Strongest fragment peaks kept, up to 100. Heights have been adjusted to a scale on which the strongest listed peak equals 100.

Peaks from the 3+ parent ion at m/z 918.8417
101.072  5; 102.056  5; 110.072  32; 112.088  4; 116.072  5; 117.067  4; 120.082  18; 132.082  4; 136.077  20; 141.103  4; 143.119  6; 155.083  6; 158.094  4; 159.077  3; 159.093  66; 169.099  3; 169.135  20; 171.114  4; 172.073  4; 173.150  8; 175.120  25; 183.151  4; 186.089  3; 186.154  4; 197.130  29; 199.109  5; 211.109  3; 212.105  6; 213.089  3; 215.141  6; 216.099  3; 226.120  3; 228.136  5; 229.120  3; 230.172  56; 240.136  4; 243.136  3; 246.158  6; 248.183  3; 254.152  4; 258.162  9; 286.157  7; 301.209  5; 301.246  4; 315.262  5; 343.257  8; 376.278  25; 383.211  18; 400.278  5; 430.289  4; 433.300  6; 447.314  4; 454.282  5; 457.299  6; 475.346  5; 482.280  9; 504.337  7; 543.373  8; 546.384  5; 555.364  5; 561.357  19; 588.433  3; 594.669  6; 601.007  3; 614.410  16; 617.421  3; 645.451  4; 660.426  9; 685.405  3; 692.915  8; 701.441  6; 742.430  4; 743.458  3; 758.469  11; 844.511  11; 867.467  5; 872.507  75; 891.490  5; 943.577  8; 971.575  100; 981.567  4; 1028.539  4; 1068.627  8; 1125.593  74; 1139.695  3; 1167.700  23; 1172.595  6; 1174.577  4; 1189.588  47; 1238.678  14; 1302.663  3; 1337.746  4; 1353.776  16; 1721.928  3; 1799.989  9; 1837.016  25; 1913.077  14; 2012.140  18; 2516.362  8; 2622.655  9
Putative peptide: (+229.16)-ISLASGNVPVWVIPTNEELM(+15.99)IAR - confident, 99%
PTMs: a TMT 6/10/11-plex tag on the N-terminus and oxidation on M20; Share of listed intensity explained: 56%; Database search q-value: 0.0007; From protein: Acetate kinase (ackA, Q0K0Q9); Location: 363-385; Organism: Cupriavidus necator; Residues whose order the peaks leave open: P14-I21
Marked peaks:
102.06 immonium E
112.09 immonium R-NH3
158.09 y1-NH3
159.09 immonium W
175.12 y1
216.10 int(ASG)
230.17 intact tag
246.16 y2
315.26 a1
343.26 b1
383.21 int(PVW)
430.29 b2
482.28 int(VPVW)
543.37 b3
555.36 y5-CH4SO
614.41 b4
701.44 b5
758.47 b6
844.51 a7
872.51 b7
943.58 a8
971.58 b8
1028.54 y9-CH4SO
1068.63 b9
1125.59 y10-CH4SO
1167.70 b10
1189.59 y10
1238.68 y11-CH4SO
1302.66 y11
1337.75 y12-CH4SO
1353.78 b11

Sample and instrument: Source organism: Cupriavidus necator H16. Recorded for this sample: strain: H16; material: cells. Digestion was done with trypsin. Acquisition was done on Q Exactive. Note that fragments of known charge are reported as if singly charged.